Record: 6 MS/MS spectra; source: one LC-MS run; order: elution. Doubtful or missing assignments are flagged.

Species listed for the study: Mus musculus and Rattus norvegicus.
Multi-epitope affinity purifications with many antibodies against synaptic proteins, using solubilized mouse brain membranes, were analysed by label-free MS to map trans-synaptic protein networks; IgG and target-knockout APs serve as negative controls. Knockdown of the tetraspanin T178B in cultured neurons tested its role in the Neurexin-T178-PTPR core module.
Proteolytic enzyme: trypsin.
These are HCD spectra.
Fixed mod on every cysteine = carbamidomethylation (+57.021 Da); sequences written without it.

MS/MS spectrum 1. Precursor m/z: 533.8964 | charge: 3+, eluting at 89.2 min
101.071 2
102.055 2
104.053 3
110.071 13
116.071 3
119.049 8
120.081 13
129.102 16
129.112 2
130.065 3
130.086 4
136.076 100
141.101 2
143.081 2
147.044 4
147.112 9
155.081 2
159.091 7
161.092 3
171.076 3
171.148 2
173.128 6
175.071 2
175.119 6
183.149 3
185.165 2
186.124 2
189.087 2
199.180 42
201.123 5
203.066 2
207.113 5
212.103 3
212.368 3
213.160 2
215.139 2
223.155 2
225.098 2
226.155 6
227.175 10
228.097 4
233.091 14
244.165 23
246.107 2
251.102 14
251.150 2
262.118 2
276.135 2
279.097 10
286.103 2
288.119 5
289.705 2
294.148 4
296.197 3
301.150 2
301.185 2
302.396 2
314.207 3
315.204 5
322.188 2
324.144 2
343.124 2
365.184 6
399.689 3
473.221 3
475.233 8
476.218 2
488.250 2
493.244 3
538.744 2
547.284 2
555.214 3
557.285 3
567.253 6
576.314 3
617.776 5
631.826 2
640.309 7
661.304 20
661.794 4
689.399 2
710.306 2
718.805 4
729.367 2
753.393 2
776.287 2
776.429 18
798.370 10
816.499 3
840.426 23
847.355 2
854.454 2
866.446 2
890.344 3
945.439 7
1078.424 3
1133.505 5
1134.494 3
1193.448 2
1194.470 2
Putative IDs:
1. YDSTGMFHWCAPK - 99%
Formula: C72H98N18O20S2
Explained intensity: 53%
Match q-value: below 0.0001
Precursor neutral mass: 1598.667 Da
Ion assignments:
m/z 104.05: imm M
m/z 110.07: imm H
m/z 120.08: imm F
m/z 129.10: y1-H2O
m/z 130.09: y1-NH3
m/z 136.08: imm Y
m/z 147.11: y1
m/z 159.09: imm W
m/z 161.09: internal ST-CO
m/z 171.08: internal ST-H2O
m/z 175.07: internal DS-CO
m/z 189.09: internal ST
m/z 203.07: internal DS
m/z 226.16: y2-H2O
m/z 228.10: internal STG-H2O
m/z 244.17: y2
m/z 246.11: internal STG
m/z 251.10: a2
m/z 279.10: b2
m/z 315.20: y3
m/z 324.14: internal HW
m/z 399.69: y6++
m/z 473.22: y7++
m/z 475.23: y4
m/z 538.74: y8++
m/z 555.21: internal HWCA
m/z 567.25: y9++
m/z 617.78: y10++
m/z 661.30: y5
m/z 718.81: y12++
m/z 798.37: y6
m/z 945.44: y7
m/z 1133.51: y9
m/z 1134.49: y9 iso1
Further peaks fit a co-eluting peptide: LISLFQAM[Oxidation]K/2 at m/z 533.80, with b2 227.18, y2 294.15, b3 314.21, y3 365.18, y4 493.24, y5 640.31, y6 753.39, y7 840.43

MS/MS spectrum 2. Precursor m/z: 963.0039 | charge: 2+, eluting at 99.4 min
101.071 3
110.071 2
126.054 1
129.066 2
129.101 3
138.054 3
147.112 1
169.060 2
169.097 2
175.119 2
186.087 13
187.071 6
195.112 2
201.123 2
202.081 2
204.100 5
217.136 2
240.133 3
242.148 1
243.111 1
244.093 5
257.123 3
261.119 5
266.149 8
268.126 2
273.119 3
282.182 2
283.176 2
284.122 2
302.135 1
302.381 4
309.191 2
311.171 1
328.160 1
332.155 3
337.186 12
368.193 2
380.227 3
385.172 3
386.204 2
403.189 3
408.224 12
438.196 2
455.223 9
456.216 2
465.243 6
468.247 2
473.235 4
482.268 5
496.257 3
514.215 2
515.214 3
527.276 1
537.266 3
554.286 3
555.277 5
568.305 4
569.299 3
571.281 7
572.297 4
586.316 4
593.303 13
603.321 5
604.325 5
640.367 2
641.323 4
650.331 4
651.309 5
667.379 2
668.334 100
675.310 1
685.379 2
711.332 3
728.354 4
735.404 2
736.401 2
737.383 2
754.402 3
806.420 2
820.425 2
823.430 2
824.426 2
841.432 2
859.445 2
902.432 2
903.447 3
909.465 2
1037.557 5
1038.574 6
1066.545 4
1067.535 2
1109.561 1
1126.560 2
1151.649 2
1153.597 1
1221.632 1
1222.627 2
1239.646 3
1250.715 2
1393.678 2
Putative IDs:
1. VSLSNALSSPTSLPPAAAGQG - 99%
Formula: C82H137N23O30
Explained intensity: 61%
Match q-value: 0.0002
Precursor neutral mass: 1923.993 Da
Ion assignments:
m/z 101.07: imm Q
m/z 129.07: internal AG
m/z 169.10: b2-H2O
m/z 186.09: y2-H2O
m/z 187.07: y2-NH3
m/z 195.11: internal PP
m/z 201.12: internal SL
m/z 202.08: internal SN
m/z 204.10: y2
m/z 240.13: internal PAA
m/z 243.11: y3-H2O
m/z 244.09: y3-NH3
m/z 257.12: internal AGQ
m/z 261.12: y3
m/z 266.15: internal PPA
m/z 273.12: internal SNA
m/z 282.18: b3-H2O
m/z 311.17: internal PAAA
m/z 328.16: internal AAGQ
m/z 332.16: y4
m/z 337.19: internal PPAA
m/z 368.19: internal PAAAG
m/z 386.20: internal LSNA
m/z 403.19: y5
m/z 408.22: internal PPAAA
m/z 465.24: internal PPAAAG
m/z 496.26: internal PAAAGQ
m/z 554.29: b6-H2O
m/z 555.28: b6-NH3
m/z 571.28: y7
m/z 572.30: b6
m/z 651.31: y8-NH3
m/z 667.38: b7-H2O
m/z 668.33: y8
m/z 685.38: b7
m/z 754.40: b8-H2O
m/z 841.43: b9-H2O
m/z 859.45: b9
m/z 1066.55: y12
m/z 1067.54: y12 iso1
m/z 1126.56: b12-H2O
m/z 1153.60: y13
m/z 1239.65: b13-H2O

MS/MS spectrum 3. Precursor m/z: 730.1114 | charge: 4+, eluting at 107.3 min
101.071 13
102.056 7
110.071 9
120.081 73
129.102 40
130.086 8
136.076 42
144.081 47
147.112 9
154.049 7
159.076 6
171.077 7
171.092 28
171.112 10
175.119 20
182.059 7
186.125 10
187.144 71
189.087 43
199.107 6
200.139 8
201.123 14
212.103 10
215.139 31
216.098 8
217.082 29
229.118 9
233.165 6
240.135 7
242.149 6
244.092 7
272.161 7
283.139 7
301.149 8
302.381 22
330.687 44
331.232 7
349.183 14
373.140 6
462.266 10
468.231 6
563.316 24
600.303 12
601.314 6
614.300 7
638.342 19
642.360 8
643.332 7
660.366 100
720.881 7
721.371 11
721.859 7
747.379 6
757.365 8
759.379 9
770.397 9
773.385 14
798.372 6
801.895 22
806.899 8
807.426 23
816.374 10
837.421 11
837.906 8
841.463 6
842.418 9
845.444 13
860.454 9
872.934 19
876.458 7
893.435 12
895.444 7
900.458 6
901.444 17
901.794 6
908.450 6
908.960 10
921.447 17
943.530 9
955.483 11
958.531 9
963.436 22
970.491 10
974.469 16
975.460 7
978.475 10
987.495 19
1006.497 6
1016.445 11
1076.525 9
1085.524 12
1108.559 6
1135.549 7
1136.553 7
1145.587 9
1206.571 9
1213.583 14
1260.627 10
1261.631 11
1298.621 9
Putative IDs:
1. SEGEDGKLFIGTAVDGKQDYFPTLSSR - 99%
Formula: C128H197N33O45
Explained intensity: 51%
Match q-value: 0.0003
Precursor neutral mass: 2916.416 Da
Ion assignments:
m/z 101.07: imm Q
m/z 102.06: imm E
m/z 120.08: imm F
m/z 136.08: imm Y
m/z 159.08: internal GT
m/z 171.11: internal IG
m/z 175.12: y1
m/z 186.13: internal GK
m/z 187.14: internal TL-CO
m/z 189.09: a2
m/z 199.11: internal PT
m/z 201.12: internal LS
m/z 215.14: internal TL
m/z 216.10: internal QD-CO
m/z 217.08: b2
m/z 244.09: internal QD
m/z 272.16: internal IGT
m/z 301.15: internal DGK
m/z 330.69: y6++
m/z 349.18: y3
m/z 462.27: y4
m/z 563.32: y5
m/z 642.36: y6-H2O
m/z 660.37: y6
m/z 757.37: y13++
m/z 806.90: y14++
m/z 816.37: b8
m/z 842.42: y15++
m/z 921.45: y17++
m/z 963.44: b9
m/z 970.49: y8
m/z 974.47: b19++
m/z 1076.53: b10
m/z 1085.52: y9
m/z 1213.58: y10

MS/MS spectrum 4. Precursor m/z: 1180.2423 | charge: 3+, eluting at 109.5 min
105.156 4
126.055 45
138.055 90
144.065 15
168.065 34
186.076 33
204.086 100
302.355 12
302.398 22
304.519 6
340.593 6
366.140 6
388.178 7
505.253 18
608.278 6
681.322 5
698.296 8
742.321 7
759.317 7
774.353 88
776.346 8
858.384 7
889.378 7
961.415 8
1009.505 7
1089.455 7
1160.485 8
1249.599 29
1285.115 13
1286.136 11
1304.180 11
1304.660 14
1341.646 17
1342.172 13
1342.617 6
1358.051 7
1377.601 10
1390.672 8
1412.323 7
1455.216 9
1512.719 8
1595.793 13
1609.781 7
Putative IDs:
1. ATGSAQDGAVIAPSRPLGDALTLSEAEADPGDGLCR - 60%
Precursor neutral mass: 3537.705 Da
Ion assignments:
m/z 388.18: b5
m/z 505.25: y4
m/z 759.32: b9
m/z 774.35: y7
m/z 858.38: b10
m/z 889.38: y8
m/z 1089.46: y10
m/z 1160.49: y11
m/z 1390.67: y27++

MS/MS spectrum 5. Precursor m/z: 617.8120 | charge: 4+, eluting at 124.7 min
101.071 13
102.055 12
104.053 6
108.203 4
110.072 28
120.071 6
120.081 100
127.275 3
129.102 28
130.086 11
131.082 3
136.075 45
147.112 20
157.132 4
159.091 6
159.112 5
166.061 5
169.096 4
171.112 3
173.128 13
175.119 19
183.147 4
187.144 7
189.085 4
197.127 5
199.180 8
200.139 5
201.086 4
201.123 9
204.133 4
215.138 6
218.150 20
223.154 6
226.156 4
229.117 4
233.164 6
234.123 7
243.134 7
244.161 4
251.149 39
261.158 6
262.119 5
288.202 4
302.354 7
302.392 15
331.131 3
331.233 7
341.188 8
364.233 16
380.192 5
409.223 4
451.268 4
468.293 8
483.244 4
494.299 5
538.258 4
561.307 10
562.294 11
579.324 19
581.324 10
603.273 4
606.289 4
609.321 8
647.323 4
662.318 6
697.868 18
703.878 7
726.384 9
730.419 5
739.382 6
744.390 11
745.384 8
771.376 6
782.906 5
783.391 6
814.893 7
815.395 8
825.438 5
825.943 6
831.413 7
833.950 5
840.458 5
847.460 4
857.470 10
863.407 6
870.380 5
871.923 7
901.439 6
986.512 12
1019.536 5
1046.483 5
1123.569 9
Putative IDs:
1. LHLSQFNSM[Oxidation]SALHEIYSYIAK - 99%
Formula: C112H170N28O33S
Explained intensity: 68%
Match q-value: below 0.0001
Precursor neutral mass: 2467.219 Da
Ion assignments:
m/z 101.07: imm Q
m/z 102.06: imm E
m/z 104.05: imm M
m/z 110.07: imm H
m/z 120.08: imm F
m/z 129.10: y1-H2O
m/z 130.09: y1-NH3
m/z 136.08: imm Y
m/z 147.11: y1
m/z 200.14: y2-H2O
m/z 201.12: y2-NH3
m/z 215.14: internal EI-CO
m/z 218.15: y2
m/z 223.15: a2
m/z 234.12: internal FN-CO
m/z 243.13: internal EI
m/z 251.15: b2
m/z 262.12: internal FN
m/z 331.23: y3
m/z 364.23: b3
m/z 380.19: internal LHE
m/z 409.22: internal SALH
m/z 451.27: b4
m/z 494.30: y4
m/z 561.31: b5-H2O
m/z 562.29: y9++
m/z 579.32: b5
m/z 581.32: y5
m/z 697.87: y12++
m/z 726.38: b6
m/z 739.38: y13-CH4SO++
m/z 744.39: y6
m/z 745.38: y6 iso1
m/z 771.38: y13++
m/z 782.91: y14-CH4SO++
m/z 814.89: y14++
m/z 815.40: y14++ iso1
m/z 840.46: b7
m/z 857.47: y7
m/z 863.41: y15-NH3++
m/z 871.92: y15++
m/z 986.51: y8
m/z 1123.57: y9

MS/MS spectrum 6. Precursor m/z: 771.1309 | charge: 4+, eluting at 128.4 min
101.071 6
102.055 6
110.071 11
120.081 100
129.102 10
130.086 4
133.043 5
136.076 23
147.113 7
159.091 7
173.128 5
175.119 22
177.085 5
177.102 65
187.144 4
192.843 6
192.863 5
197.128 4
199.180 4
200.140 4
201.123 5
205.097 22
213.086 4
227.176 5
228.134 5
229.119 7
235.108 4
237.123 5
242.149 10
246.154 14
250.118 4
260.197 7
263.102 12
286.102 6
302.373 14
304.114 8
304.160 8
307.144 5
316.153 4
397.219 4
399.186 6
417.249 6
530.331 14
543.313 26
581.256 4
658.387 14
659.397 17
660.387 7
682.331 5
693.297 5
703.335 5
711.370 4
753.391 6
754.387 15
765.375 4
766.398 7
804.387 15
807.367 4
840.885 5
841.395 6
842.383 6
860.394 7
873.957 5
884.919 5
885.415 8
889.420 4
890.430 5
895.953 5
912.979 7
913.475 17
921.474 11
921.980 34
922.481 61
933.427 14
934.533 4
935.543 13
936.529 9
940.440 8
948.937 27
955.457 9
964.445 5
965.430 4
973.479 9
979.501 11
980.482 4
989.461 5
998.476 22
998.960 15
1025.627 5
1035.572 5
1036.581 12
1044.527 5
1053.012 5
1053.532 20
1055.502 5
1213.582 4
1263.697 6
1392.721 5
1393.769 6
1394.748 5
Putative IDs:
1. SDTLQISDLLVSESREEFVETCPGELK - 90%
Formula: C131H213N33O50S
Explained intensity: 32%
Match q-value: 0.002
Source protein: Microtubule-associated protein 2 (Map2, P20357)
Precursor neutral mass: 3080.494 Da
Ion assignments:
m/z 101.07: imm Q
m/z 102.06: imm E
m/z 120.08: imm F
m/z 129.10: y1-H2O
m/z 130.09: y1-NH3
m/z 133.04: imm C(cam)
m/z 147.11: y1
m/z 260.20: y2
m/z 286.10: b3-H2O
m/z 304.11: b3
m/z 316.15: internal ISD
m/z 399.19: b4-H2O
m/z 543.31: y5
m/z 703.34: y6
m/z 804.39: y7
m/z 840.89: y14++
m/z 841.40: y14++ iso1
m/z 842.38: b8-H2O
m/z 860.39: b8
m/z 933.43: y8
m/z 940.44: y16-NH3++
m/z 948.94: y16++
m/z 955.46: b9-H2O
m/z 973.48: b9
m/z 989.46: y17-H2O++
m/z 998.48: y17++